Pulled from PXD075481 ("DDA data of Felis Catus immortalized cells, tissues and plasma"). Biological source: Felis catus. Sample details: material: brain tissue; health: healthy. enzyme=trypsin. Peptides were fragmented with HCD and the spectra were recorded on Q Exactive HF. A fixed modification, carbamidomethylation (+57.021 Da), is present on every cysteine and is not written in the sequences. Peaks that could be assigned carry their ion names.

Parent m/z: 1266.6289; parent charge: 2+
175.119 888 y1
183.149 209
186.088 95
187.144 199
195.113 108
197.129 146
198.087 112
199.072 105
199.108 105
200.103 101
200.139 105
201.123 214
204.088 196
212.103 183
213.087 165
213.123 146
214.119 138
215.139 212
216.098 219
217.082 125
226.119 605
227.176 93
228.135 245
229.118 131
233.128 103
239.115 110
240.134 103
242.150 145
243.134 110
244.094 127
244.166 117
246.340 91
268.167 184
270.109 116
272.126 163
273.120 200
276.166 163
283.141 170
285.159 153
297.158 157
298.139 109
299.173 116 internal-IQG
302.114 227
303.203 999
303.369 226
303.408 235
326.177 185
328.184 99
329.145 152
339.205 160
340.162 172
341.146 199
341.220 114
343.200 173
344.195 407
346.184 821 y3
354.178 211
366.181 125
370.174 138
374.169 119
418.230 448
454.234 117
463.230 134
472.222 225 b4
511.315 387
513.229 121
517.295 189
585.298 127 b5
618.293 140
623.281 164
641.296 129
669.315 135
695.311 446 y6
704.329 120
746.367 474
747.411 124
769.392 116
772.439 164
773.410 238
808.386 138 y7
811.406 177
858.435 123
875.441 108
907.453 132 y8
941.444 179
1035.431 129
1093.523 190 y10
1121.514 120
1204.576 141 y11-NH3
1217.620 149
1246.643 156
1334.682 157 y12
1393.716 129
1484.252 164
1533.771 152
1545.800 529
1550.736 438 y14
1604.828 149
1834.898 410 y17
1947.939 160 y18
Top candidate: AVWDILGNLSEIQGEVLSFDGNR
Reliability: high
Mods: none | Theoretical neutral mass: 2531.2656 Da | Mass error: -8.8 ppm | Intensity explained: 22% | Bond coverage: 11 of 22 | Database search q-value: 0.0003 | From protein: BAG family molecular chaperone regulator 5 (BAG5, A0ABI7XE25) | Location: 405-427 | Organism: Felis catus | Order taken from the database: A1-D4, G7-L9, S10-E11, I12-Q13, G14-E15, S18-D20, G21-N22